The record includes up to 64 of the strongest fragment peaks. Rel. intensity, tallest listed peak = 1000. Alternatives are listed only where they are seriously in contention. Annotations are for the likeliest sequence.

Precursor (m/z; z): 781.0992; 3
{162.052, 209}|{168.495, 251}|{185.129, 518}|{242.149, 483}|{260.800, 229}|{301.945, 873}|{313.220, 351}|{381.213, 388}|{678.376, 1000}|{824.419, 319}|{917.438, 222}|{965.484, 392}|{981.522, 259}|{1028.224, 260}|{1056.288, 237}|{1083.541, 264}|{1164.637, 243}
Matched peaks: y6 = 678.376, b2 = 185.129, b3 = 242.149, y9 = 965.484, y3 = 381.213, b11 = 1164.637
ID: AIGVDLLRNPDLVATDPTVSFK
Match confidence: 90%
PTMs: none
Explained intensity: 47%
Backbone bonds with an ion: 6 of 21
Protein match: 26 kDa endochitinase 1 (P11955)
Residues: 206-227
Precursor neutral mass: 2340.276 Da

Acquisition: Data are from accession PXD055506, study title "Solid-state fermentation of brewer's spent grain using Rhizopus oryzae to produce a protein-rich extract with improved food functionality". The study covers Hordeum vulgare and Rhizopus arrhizus. Brewer's spent grain, a brewing side stream, was fermented in solid state with the edible fungus Rhizopus oryzae to make a protein-rich extract for food use. Proteomics characterised the protein composition of raw and fermented spent grain and of protein extracts made from fermented and non-fermented grain, including different fermentation times. Recorded for this sample: treatment: solid-state fermentation with Rhizopus oryzae. The proteins had been digested by trypsin. The mass spectrometer used was Q Exactive HF, with HCD as the fragmentation method.